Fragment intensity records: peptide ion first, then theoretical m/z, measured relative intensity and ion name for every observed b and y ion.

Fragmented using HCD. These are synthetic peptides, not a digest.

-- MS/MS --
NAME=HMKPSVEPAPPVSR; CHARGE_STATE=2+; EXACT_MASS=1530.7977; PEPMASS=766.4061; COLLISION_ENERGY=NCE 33
| m/z (Th) | RA | assignment |
| ----- | ----- | ----- |
| 175.119 | 3 | y1+ |
| 269.107 | 73 | b2+ |
| 397.202 | 15 | b3+ |
| 555.325 | 7 | y5+ |
| 568.309 | 6 | y11++ |
| 581.286 | 2 | b5+ |
| 626.362 | 1 | y6+ |
| 632.356 | 32 | y12++ |
| 680.355 | 2 | b6+ |
| 697.877 | 3 | y13++ |
| 723.415 | 29 | y7+ |
| 809.397 | 4 | b7+ |
| 852.457 | 10 | y8+ |
| 951.526 | 3 | y9+ |
| 977.487 | 2 | b9+ |
| 1038.558 | 6 | y10+ |
| 1135.611 | 100 | y11+ |
| 1263.706 | 21 | y12+ |
| 1394.746 | 5 | y13+ |

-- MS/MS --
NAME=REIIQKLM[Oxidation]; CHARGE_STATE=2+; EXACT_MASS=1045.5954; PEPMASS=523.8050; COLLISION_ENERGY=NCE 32
| m/z (Th) | RA | assignment |
| ----- | ----- | ----- |
| 166.053 | 53 | y1+ |
| 256.663 | 1 | b4++ |
| 279.137 | 44 | y2+ |
| 286.151 | 5 | b2+ |
| 320.692 | 2 | b5++ |
| 384.740 | 3 | b6++ |
| 399.235 | 15 | b3+ |
| 407.232 | 14 | y3+ |
| 441.282 | 78 | b7++ |
| 512.319 | 52 | b4+ |
| 535.291 | 4 | y4+ |
| 640.378 | 89 | b5+ |
| 648.375 | 4 | y5+ |
| 761.459 | 2 | y6+ |
| 768.473 | 100 | b6+ |
| 881.557 | 26 | b7+ |
| 890.502 | 2 | y7+ |

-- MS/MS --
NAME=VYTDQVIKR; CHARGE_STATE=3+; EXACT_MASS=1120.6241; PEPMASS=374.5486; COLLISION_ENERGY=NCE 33
| m/z (Th) | RA | assignment |
| ----- | ----- | ----- |
| 175.119 | 100 | y1+ |
| 258.187 | 1 | y4++ |
| 263.139 | 4 | b2+ |
| 303.214 | 36 | y2+ |
| 322.216 | 10 | y5++ |
| 379.730 | 23 | y6++ |
| 416.298 | 74 | y3+ |
| 430.253 | 24 | y7++ |
| 511.785 | 5 | y8++ |
| 515.366 | 73 | y4+ |
| 643.425 | 78 | y5+ |
| 758.452 | 80 | y6+ |
| 859.500 | 36 | y7+ |

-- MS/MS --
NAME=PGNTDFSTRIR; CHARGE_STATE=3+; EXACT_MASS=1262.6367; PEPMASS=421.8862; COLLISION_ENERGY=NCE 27
| m/z (Th) | RA | assignment |
| ----- | ----- | ----- |
| 155.081 | 6 | b2+ |
| 175.119 | 4 | y1+ |
| 269.124 | 2 | b3+ |
| 390.230 | 30 | y6++ |
| 447.743 | 4 | y7++ |
| 485.199 | 5 | b5+ |
| 498.267 | 8 | y8++ |
| 555.289 | 24 | y9++ |
| 583.799 | 100 | y10++ |

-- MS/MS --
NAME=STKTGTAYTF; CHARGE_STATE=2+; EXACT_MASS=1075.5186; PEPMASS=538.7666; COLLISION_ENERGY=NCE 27
| m/z (Th) | RA | assignment |
| ----- | ----- | ----- |
| 166.086 | 79 | y1+ |
| 189.087 | 11 | b2+ |
| 267.134 | 100 | y2+ |
| 317.182 | 5 | b3+ |
| 324.172 | 1 | b7++ |
| 405.703 | 5 | b8++ |
| 418.230 | 5 | b4+ |
| 430.197 | 6 | y3+ |
| 456.227 | 26 | b9++ |
| 475.251 | 2 | b5+ |
| 576.299 | 6 | b6+ |
| 647.336 | 31 | b7+ |
| 760.351 | 2 | y7+ |
| 810.399 | 46 | b8+ |
| 888.446 | 14 | y8+ |
| 911.447 | 21 | b9+ |

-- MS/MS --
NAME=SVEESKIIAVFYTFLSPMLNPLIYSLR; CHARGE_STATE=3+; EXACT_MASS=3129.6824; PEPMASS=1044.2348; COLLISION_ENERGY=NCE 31
| m/z (Th) | RA | assignment |
| ----- | ----- | ----- |
| 175.119 | 8 | y1+ |
| 187.108 | 6 | b2+ |
| 288.203 | 1 | y2+ |
| 375.235 | 7 | y3+ |
| 431.263 | 1 | y7++ |
| 445.193 | 4 | b4+ |
| 479.266 | 4 | b9++ |
| 528.800 | 13 | b10++ |
| 532.225 | 2 | b5+ |
| 538.298 | 21 | y4+ |
| 602.335 | 15 | b11++ |
| 651.382 | 6 | y5+ |
| 658.873 | 20 | y11++ |
| 660.320 | 4 | b6+ |
| 683.866 | 4 | b12++ |
| 702.389 | 8 | y12++ |
| 734.390 | 10 | b13++ |
| 764.466 | 2 | y6+ |
| 773.404 | 10 | b7+ |
| 861.519 | 41 | y7+ |
| 886.488 | 14 | b8+ |
| 957.525 | 14 | b9+ |
| 975.562 | 25 | y8+ |
| 1056.594 | 46 | b10+ |
| 1088.646 | 11 | y9+ |
| 1135.593 | 2 | b20++ |
| 1203.662 | 17 | b11+ |
| 1219.687 | 7 | y10+ |
| 1316.740 | 100 | y11+ |
| 1366.725 | 5 | b12+ |
| 1403.771 | 44 | y12+ |
| 1516.856 | 9 | y13+ |
| 1663.924 | 2 | y14+ |

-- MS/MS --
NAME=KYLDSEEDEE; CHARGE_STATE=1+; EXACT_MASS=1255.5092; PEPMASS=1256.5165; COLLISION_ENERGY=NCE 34
| m/z (Th) | RA | assignment |
| ----- | ----- | ----- |
| 148.060 | 4 | y1+ |
| 277.103 | 5 | y2+ |
| 292.166 | 17 | b2+ |
| 392.130 | 5 | y3+ |
| 405.250 | 51 | b3+ |
| 520.277 | 100 | b4+ |
| 521.173 | 6 | y4+ |
| 607.309 | 23 | b5+ |
| 650.215 | 2 | y5+ |
| 736.351 | 38 | b6+ |
| 865.394 | 36 | b7+ |
| 965.358 | 6 | y8+ |
| 980.421 | 57 | b8+ |
| 1109.463 | 24 | b9+ |
| 1128.422 | 2 | y9+ |

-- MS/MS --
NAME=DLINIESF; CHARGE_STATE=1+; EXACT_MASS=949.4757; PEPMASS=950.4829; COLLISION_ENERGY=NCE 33
| m/z (Th) | RA | assignment |
| ----- | ----- | ----- |
| 166.086 | 9 | y1+ |
| 229.118 | 41 | b2+ |
| 253.118 | 8 | y2+ |
| 342.202 | 31 | b3+ |
| 382.161 | 5 | y3+ |
| 456.245 | 100 | b4+ |
| 569.329 | 23 | b5+ |
| 698.372 | 4 | b6+ |

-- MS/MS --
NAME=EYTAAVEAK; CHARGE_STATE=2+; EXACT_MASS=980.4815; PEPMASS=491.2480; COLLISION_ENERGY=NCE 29
| m/z (Th) | RA | assignment |
| ----- | ----- | ----- |
| 147.113 | 11 | y1+ |
| 218.150 | 38 | y2+ |
| 293.113 | 11 | b2+ |
| 345.195 | 10 | y7++ |
| 347.193 | 30 | y3+ |
| 394.161 | 2 | b3+ |
| 446.261 | 46 | y4+ |
| 517.298 | 100 | y5+ |
| 588.335 | 75 | y6+ |
| 689.383 | 83 | y7+ |
| 852.446 | 3 | y8+ |

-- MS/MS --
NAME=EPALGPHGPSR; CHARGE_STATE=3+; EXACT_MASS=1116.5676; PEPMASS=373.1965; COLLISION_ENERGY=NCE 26
| m/z (Th) | RA | assignment |
| ----- | ----- | ----- |
| 175.119 | 4 | y1+ |
| 277.146 | 49 | y5++ |
| 325.672 | 18 | y6++ |
| 354.183 | 100 | y7++ |
| 359.204 | 9 | y3+ |
| 410.725 | 36 | y8++ |
| 411.224 | 14 | b4+ |
| 416.225 | 44 | y4+ |
| 428.719 | 3 | b9++ |
| 446.243 | 48 | y9++ |
| 494.770 | 3 | y10++ |
| 553.284 | 17 | y5+ |
| 650.337 | 4 | y6+ |
| 707.358 | 10 | y7+ |

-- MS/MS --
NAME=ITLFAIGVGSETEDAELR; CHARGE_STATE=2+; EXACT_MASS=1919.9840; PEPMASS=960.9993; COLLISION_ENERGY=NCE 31
| m/z (Th) | RA | assignment |
| ----- | ----- | ----- |
| 175.119 | 10 | y1+ |
| 215.139 | 12 | b2+ |
| 288.203 | 9 | y2+ |
| 328.223 | 6 | b3+ |
| 475.292 | 3 | b4+ |
| 488.283 | 22 | y4+ |
| 546.329 | 13 | b5+ |
| 732.352 | 2 | y6+ |
| 833.400 | 9 | y7+ |
| 962.443 | 5 | y8+ |
| 1049.475 | 14 | y9+ |
| 1106.496 | 72 | y10+ |
| 1205.564 | 19 | y11+ |
| 1262.586 | 100 | y12+ |
| 1375.670 | 29 | y13+ |
| 1446.707 | 21 | y14+ |
| 1593.776 | 7 | y15+ |

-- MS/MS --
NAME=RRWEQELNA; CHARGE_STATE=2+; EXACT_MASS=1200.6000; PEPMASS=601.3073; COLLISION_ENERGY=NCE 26
| m/z (Th) | RA | assignment |
| ----- | ----- | ----- |
| 204.098 | 27 | y2+ |
| 313.210 | 15 | b2+ |
| 314.669 | 8 | b4++ |
| 317.182 | 9 | y3+ |
| 378.699 | 10 | b5++ |
| 443.220 | 97 | b6++ |
| 499.289 | 6 | b3+ |
| 499.762 | 41 | b7++ |
| 556.783 | 100 | b8++ |
| 574.283 | 18 | y5+ |
| 628.331 | 29 | b4+ |
| 889.405 | 4 | y7+ |

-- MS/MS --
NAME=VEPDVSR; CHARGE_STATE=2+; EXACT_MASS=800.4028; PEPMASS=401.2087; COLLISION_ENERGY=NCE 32
| m/z (Th) | RA | assignment |
| ----- | ----- | ----- |
| 175.119 | 9 | y1+ |
| 229.118 | 16 | b2+ |
| 262.151 | 9 | y2+ |
| 287.153 | 39 | y5++ |
| 361.219 | 44 | y3+ |
| 476.246 | 46 | y4+ |
| 573.299 | 100 | y5+ |
| 702.342 | 4 | y6+ |